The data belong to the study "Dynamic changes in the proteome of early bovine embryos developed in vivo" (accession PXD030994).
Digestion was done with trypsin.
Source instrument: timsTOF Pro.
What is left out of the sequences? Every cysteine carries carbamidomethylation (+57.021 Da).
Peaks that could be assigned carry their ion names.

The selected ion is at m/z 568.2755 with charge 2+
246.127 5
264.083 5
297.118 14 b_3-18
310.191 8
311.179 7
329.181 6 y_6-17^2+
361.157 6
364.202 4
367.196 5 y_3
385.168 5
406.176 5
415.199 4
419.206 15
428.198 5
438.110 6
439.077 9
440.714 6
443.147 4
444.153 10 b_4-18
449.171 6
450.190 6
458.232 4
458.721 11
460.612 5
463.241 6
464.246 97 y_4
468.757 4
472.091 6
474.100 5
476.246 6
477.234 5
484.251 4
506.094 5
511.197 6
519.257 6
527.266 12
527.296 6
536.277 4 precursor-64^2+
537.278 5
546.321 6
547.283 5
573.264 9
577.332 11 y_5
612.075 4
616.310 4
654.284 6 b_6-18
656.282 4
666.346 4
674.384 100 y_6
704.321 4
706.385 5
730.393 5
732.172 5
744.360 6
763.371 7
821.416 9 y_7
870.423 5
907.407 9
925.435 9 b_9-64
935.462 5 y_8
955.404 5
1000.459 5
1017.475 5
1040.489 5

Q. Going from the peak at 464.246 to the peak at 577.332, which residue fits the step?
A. The gap comes to 113.086. The residue that fits is leucine or isoleucine (L/I), residue mass 113.084.

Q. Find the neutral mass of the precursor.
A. Neutral mass: 1134.536 Da; formula: (m/z − 1.00728) × 2.

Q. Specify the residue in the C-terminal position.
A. Residue: lysine (K).

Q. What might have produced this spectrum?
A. EANM(+15.99)PLPGYK
Estimated confidence: 0.99

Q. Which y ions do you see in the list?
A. y3, y4, y5, y6, y7 and y8.

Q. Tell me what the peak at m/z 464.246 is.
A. mz=464.246; ion=y_4; description=the last 4 residues (PGYK), charge 1+

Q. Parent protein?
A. Plastin-3 (PLS3, A7E3Q8), residues 43 to 52.

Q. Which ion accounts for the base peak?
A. m/z 674.384 is assigned as y_6, that is, the last 6 residues (PLPGYK), charge 1+.